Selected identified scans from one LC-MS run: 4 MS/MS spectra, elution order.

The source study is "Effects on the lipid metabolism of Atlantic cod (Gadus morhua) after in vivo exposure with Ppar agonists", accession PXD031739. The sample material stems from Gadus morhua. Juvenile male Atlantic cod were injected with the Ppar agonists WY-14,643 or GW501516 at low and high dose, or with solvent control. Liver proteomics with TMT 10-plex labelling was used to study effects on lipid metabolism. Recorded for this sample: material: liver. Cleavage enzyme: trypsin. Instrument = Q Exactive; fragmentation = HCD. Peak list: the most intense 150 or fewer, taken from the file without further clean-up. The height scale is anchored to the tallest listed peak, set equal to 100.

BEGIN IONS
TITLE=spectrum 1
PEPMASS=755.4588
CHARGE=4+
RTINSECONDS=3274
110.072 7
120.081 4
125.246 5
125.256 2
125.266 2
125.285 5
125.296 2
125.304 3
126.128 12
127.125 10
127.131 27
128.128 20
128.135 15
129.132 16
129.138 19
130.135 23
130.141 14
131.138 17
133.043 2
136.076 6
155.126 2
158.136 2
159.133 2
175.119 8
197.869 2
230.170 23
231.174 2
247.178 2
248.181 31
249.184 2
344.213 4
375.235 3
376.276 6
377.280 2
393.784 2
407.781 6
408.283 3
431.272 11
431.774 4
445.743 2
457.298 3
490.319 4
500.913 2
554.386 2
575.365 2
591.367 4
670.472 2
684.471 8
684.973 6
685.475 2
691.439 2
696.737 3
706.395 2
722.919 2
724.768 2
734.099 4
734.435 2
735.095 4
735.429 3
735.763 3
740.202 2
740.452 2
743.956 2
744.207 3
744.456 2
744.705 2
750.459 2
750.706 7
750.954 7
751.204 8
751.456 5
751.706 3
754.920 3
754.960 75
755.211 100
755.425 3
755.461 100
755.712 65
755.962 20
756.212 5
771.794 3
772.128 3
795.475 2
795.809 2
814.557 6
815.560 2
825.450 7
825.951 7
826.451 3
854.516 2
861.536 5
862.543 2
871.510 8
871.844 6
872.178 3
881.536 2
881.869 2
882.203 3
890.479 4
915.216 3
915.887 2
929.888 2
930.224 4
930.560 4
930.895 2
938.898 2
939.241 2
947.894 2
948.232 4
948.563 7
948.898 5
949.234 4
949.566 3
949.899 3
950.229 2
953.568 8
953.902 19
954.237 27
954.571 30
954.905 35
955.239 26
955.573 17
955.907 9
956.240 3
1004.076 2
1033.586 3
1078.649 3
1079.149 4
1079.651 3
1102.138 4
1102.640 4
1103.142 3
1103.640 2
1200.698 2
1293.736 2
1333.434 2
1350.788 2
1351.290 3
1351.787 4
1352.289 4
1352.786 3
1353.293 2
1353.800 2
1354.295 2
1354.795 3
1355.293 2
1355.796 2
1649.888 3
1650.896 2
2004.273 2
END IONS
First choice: (tmt)-NLK(tmt)PVK(tmt)PMQFLGDK(tmt)ETVR as its M+2 isotope, confident, 99%
Formula: C126[13C]16H238N30[15N]4O34S; Monoisotopic mass: 3015.8079 Da; Matched intensity: 62%; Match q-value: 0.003; From protein: Phosphoglycerate mutase (A0A8C4Z5Y0)
Peak labels: 120.081 (imm. F), 126.128 (reporter ion), 127.125 (reporter ion), 127.131 (reporter ion), 128.128 (reporter ion), 128.135 (reporter ion), 129.132 (reporter ion), 129.138 (reporter ion), 130.135 (reporter ion), 130.141 (reporter ion), 131.138 (reporter ion), 175.119 (y(1)), 230.170 (intact tag), 231.174 (intact tag 13C), 344.213 (b(1)), 375.235 (y(3)), 407.781 (b(3)^2+), 408.283 (b(3)^2+ 13C), 431.272 (y(5)^2+), 431.774 (y(5)^2+ 13C), 457.298 (b(2)), 554.386 (int(K(tmt)PV)), 575.365 (b(9)^3+), 684.471 (b(6)^2+), 684.973 (b(6)^2+ 13C), 685.475 (b(6)^2+ 13C2), 750.459 (precursor-H2O^4+), 750.706 (precursor-NH3^4+), 750.954 (precursor-NH3^4+ 13C), 751.204 (precursor-NH3^4+ 13C2), 751.456 (precursor-NH3^4+ 13C3), 754.960 (precursor^4+), 755.211 (precursor^4+ 13C), 755.461 (precursor^4+ 13C2), 755.712 (precursor^4+ 13C3), 814.557 (b(3)), 815.560 (b(3) 13C), 825.450 (y(12)^2+), 825.951 (y(12)^2+ 13C), 826.451 (y(12)^2+ 13C2), 861.536 (y(5)), 862.543 (y(5) 13C), 881.536 (b(15)^3+), 881.869 (b(15)^3+ 13C), 882.203 (b(15)^3+ 13C2), 915.216 (b(16)^3+), 948.232 (b(17)^3+), 948.563 (b(17)^3+ 13C), 948.898 (b(17)^3+ 13C2), 949.234 (b(17)^3+ 13C3), 1004.076 (y(13)^2+), 1033.586 (y(7)), 1078.649 (b(13)^2+), 1079.149 (b(13)^2+ 13C), 1079.651 (b(13)^2+ 13C2), 1102.138 (y(15)^2+), 1102.640 (y(15)^2+ 13C), 1103.142 (y(15)^2+ 13C2), 1103.640 (y(15)^2+ 13C3), 1293.736 (y(9)), 1649.888 (y(12)), 1650.896 (y(12) 13C)

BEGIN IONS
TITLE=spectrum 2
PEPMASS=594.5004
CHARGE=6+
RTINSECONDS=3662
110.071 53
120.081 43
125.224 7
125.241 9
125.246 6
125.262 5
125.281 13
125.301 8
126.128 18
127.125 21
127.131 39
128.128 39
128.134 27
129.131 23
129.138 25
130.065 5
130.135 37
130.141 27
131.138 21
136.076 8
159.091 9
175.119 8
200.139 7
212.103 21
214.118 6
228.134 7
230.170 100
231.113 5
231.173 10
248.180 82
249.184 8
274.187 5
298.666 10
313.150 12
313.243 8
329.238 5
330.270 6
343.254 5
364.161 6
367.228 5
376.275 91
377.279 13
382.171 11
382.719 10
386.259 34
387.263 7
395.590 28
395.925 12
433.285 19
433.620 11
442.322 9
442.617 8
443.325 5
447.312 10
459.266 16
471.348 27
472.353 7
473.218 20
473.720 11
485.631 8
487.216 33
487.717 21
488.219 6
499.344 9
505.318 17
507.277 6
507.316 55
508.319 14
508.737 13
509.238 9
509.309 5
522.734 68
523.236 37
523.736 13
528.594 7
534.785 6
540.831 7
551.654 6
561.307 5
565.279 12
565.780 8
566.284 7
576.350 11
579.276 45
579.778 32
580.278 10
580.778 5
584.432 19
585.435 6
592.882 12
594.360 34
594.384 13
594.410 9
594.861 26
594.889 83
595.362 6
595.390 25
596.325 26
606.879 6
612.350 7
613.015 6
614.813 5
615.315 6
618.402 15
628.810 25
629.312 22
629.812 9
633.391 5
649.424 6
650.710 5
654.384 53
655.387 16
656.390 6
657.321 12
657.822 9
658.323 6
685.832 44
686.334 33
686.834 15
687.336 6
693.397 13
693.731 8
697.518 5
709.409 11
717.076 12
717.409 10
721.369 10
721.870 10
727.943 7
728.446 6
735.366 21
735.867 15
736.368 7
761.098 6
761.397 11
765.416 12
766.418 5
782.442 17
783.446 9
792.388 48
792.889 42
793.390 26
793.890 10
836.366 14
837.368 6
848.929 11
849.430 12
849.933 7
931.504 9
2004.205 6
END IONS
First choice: (tmt)-HGHC(cam)DHALVGGVNLLLK(tmt)PNTSVQFMK(tmt) as its M+2 isotope, fairly confident, 95%
Formula: C150[13C]12H262N41[15N]3O41S2; Monoisotopic mass: 3558.9524 Da; Matched intensity: 62%; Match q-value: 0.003
Peak labels: 110.071 (imm. H), 120.081 (imm. F), 126.128 (reporter ion), 127.125 (reporter ion), 127.131 (reporter ion), 128.128 (reporter ion), 128.134 (reporter ion), 129.131 (reporter ion), 129.138 (reporter ion), 130.135 (reporter ion), 130.141 (reporter ion), 131.138 (reporter ion), 200.139 (int(NL-CO)), 212.103 (int(PN)), 214.118 (int(VN)), 228.134 (int(NL)), 230.170 (intact tag), 231.173 (intact tag 13C), 313.150 (int(PNT)), 367.228 (b(1)), 376.275 (y(1)), 377.279 (y(1) 13C), 471.348 (int(LK(tmt))), 472.353 (int(LK(tmt)) 13C), 487.216 (b(6)^2+), 487.717 (b(6)^2+ 13C), 488.219 (b(6)^2+ 13C2), 507.316 (y(2)), 508.319 (y(2) 13C), 522.734 (b(7)^2+), 523.236 (b(7)^2+ 13C), 523.736 (b(7)^2+ 13C2), 528.594 (b(13)^3+), 561.307 (b(3)), 579.276 (b(8)^2+), 579.778 (b(8)^2+ 13C), 580.278 (b(8)^2+ 13C2), 580.778 (b(8)^2+ 13C3), 584.432 (int(LLK(tmt))), 585.435 (int(LLK(tmt)) 13C), 628.810 (b(9)^2+), 629.312 (b(9)^2+ 13C), 629.812 (b(9)^2+ 13C2), 654.384 (y(3)), 655.387 (y(3) 13C), 656.390 (y(3) 13C2), 657.321 (b(10)^2+), 657.822 (b(10)^2+ 13C), 658.323 (b(10)^2+ 13C2), 685.832 (b(11)^2+), 686.334 (b(11)^2+ 13C), 686.834 (b(11)^2+ 13C2), 687.336 (b(11)^2+ 13C3), 697.518 (int(LLLK(tmt))), 735.366 (b(12)^2+), 735.867 (b(12)^2+ 13C), 736.368 (b(12)^2+ 13C2), 765.416 (y(4)-NH3), 766.418 (y(4)-NH3 13C), 782.442 (y(4)), 783.446 (y(4) 13C), 792.388 (b(13)^2+), 792.889 (b(13)^2+ 13C), 793.390 (b(13)^2+ 13C2), 793.890 (b(13)^2+ 13C3), 836.366 (b(5)), 837.368 (b(5) 13C), 848.929 (b(14)^2+), 849.430 (b(14)^2+ 13C), 849.933 (b(14)^2+ 13C2)

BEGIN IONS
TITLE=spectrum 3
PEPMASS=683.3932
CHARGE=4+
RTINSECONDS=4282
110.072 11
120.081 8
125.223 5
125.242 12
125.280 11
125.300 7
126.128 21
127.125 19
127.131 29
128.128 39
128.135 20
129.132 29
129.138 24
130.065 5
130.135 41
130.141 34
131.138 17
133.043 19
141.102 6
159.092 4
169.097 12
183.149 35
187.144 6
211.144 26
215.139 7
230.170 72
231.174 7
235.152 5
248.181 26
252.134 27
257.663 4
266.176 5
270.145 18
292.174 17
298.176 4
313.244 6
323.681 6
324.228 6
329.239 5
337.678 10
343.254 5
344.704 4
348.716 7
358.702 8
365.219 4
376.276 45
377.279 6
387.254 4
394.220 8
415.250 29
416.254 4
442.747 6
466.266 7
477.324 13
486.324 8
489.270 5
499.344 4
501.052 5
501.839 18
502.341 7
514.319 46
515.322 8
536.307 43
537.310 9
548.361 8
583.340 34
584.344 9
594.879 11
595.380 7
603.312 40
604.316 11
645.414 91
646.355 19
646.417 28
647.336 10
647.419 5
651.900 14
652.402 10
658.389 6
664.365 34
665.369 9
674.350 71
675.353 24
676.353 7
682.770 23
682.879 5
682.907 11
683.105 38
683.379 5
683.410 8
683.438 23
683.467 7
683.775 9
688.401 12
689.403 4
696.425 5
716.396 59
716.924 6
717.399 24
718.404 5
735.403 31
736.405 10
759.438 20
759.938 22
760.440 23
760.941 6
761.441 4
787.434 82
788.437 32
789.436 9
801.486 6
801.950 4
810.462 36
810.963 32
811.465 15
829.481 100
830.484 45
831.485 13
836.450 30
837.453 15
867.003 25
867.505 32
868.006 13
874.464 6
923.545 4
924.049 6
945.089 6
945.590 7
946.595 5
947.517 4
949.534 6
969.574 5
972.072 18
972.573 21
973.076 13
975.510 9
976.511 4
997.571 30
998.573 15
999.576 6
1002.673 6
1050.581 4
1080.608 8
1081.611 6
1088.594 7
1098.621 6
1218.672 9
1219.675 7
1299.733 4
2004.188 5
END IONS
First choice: (tmt)-GQVC(cam)LPIITSENWK(tmt)PATK(tmt) as its M+1 isotope, confident, 99%
Formula: C115[13C]12H208N27[15N]3O33S; Monoisotopic mass: 2728.5554 Da; Matched intensity: 56%; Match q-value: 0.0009; From protein: Ubiquitin-conjugating enzyme E2 L3-like (LOC115531932, A0A8C5F7M3)
Peak labels: 126.128 (reporter ion), 127.125 (reporter ion), 127.131 (reporter ion), 128.128 (reporter ion), 128.135 (reporter ion), 129.132 (reporter ion), 129.138 (reporter ion), 130.135 (reporter ion), 130.141 (reporter ion), 131.138 (reporter ion), 133.043 (imm. C(cam)), 159.092 (imm. W), 230.170 (intact tag), 231.174 (intact tag 13C), 252.134 (int(PAT-H2O)), 270.145 (int(PAT)), 324.228 (int(LPI)), 376.276 (y(1)), 377.279 (y(1) 13C), 387.254 (a(2)), 415.250 (b(2)), 416.254 (b(2) 13C), 477.324 (y(2)), 486.324 (a(3)), 501.839 (y(5)^2+), 502.341 (y(5)^2+ 13C), 514.319 (b(3)), 515.322 (b(3) 13C), 548.361 (y(3)), 594.879 (y(6)^2+), 595.380 (y(6)^2+ 13C), 645.414 (y(4)), 646.355 (a(4)), 646.417 (y(4) 13C), 647.419 (y(4) 13C2), 651.900 (y(7)^2+), 652.402 (y(7)^2+ 13C), 658.389 (int(NWK(tmt))), 674.350 (b(4)), 675.353 (b(4) 13C), 676.353 (b(4) 13C2), 759.438 (a(5)), 759.938 (y(9)^2+), 760.440 (y(9)^2+ 13C), 760.941 (y(9)^2+ 13C2), 761.441 (y(9)^2+ 13C3), 787.434 (b(5)), 788.437 (b(5) 13C), 789.436 (b(5) 13C2), 801.950 (y(10)-NH3^2+), 810.462 (y(10)^2+), 810.963 (y(10)^2+ 13C), 811.465 (y(10)^2+ 13C2), 867.003 (y(11)^2+), 867.505 (y(11)^2+ 13C), 868.006 (y(11)^2+ 13C2), 923.545 (y(12)^2+), 924.049 (y(12)^2+ 13C), 969.574 (a(7)), 972.072 (y(13)^2+), 972.573 (y(13)^2+ 13C), 973.076 (y(13)^2+ 13C2), 997.571 (b(7)), 998.573 (b(7) 13C), 999.576 (b(7) 13C2), 1002.673 (y(5))

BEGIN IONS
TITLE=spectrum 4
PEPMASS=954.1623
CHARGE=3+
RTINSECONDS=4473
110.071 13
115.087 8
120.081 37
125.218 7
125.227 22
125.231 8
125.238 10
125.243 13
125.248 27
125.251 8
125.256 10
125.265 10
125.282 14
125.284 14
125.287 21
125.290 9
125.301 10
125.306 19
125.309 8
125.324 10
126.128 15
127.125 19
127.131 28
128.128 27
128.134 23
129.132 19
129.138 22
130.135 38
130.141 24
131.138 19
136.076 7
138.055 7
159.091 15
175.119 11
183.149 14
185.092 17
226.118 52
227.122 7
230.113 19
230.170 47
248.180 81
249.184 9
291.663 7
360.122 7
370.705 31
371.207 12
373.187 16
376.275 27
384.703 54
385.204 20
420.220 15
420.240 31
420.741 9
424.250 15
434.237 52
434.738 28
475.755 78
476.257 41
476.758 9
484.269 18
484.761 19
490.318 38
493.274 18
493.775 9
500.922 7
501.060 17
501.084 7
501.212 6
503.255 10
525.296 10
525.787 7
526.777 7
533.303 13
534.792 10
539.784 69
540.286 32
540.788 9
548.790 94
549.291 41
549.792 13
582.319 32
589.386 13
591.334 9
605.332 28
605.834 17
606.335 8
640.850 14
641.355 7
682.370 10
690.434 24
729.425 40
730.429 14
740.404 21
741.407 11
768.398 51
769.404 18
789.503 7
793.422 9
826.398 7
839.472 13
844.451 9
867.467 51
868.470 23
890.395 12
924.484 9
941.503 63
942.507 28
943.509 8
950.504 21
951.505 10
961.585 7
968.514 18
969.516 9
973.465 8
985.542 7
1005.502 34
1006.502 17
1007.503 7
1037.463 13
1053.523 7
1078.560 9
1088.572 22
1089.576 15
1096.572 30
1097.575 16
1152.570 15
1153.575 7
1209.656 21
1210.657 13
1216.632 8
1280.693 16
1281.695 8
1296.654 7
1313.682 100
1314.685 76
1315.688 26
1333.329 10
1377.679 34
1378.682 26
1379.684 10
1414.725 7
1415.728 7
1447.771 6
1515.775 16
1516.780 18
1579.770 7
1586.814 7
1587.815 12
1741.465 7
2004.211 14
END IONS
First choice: (tmt)-GHTGWVTQIATTPQFPDM(ox)ILSASR as its M+1 isotope, confident, 99%
Formula: C124[13C]4H200N33[15N]O38S; Monoisotopic mass: 2858.4588 Da; Matched intensity: 74%; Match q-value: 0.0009
Peak labels: 110.071 (imm. H), 120.081 (imm. F), 126.128 (reporter ion), 127.125 (reporter ion), 127.131 (reporter ion), 128.128 (reporter ion), 128.134 (reporter ion), 129.132 (reporter ion), 129.138 (reporter ion), 130.135 (reporter ion), 130.141 (reporter ion), 131.138 (reporter ion), 159.091 (imm. W), 175.119 (y(1)), 226.118 (int(PQ)), 227.122 (int(PQ) 13C), 230.113 (int(TQ)), 230.170 (intact tag), 291.663 (b(4)^2+), 360.122 (int(PDM(ox))), 373.187 (int(PQF)), 384.703 (b(5)^2+), 385.204 (b(5)^2+ 13C), 420.220 (y(4)), 424.250 (b(2)), 434.237 (b(6)^2+), 434.738 (b(6)^2+ 13C), 475.755 (b(7)-H2O^2+), 476.257 (b(7)-H2O^2+ 13C), 476.758 (b(7)-H2O^2+ 13C2), 484.761 (b(7)^2+), 503.255 (y(9)^2+), 525.296 (b(3)), 533.303 (y(5)), 539.784 (b(8)-H2O^2+), 540.286 (b(8)-H2O^2+ 13C), 540.788 (b(8)-H2O^2+ 13C2), 548.790 (b(8)^2+), 549.291 (b(8)^2+ 13C), 549.792 (b(8)^2+ 13C2), 582.319 (b(4)), 605.332 (b(9)^2+), 605.834 (b(9)^2+ 13C), 606.335 (b(9)^2+ 13C2), 640.850 (b(10)^2+), 641.355 (b(10)^2+ 13C), 682.370 (b(11)-H2O^2+), 729.425 (y(7)-CH4SO), 730.429 (y(7)-CH4SO 13C), 740.404 (a(5)), 741.407 (a(5) 13C), 768.398 (b(5)), 769.404 (b(5) 13C), 793.422 (y(7)), 839.472 (a(6)), 844.451 (y(8)-CH4SO), 867.467 (b(6)), 868.470 (b(6) 13C), 941.503 (y(9)-CH4SO), 942.507 (y(9)-CH4SO 13C), 943.509 (y(9)-CH4SO 13C2), 950.504 (b(7)-H2O), 951.505 (b(7)-H2O 13C), 968.514 (b(7)), 969.516 (b(7) 13C), 1005.502 (y(9)), 1006.502 (y(9) 13C), 1007.503 (y(9) 13C2), 1078.560 (b(8)-H2O), 1088.572 (y(10)-CH4SO), 1089.576 (y(10)-CH4SO 13C), 1096.572 (b(8)), 1097.575 (b(8) 13C), 1152.570 (y(10)), 1153.575 (y(10) 13C), 1209.656 (b(9)), 1210.657 (b(9) 13C), 1216.632 (y(11)-CH4SO), 1280.693 (b(10)), 1281.695 (b(10) 13C), 1313.682 (y(12)-CH4SO), 1314.685 (y(12)-CH4SO 13C), 1315.688 (y(12)-CH4SO 13C2), 1377.679 (y(12)), 1378.682 (y(12) 13C), 1379.684 (y(12) 13C2), 1414.725 (y(13)-CH4SO), 1415.728 (y(13)-CH4SO 13C), 1515.775 (y(14)-CH4SO), 1516.780 (y(14)-CH4SO 13C), 1579.770 (y(14)), 1586.814 (y(15)-CH4SO), 1587.815 (y(15)-CH4SO 13C)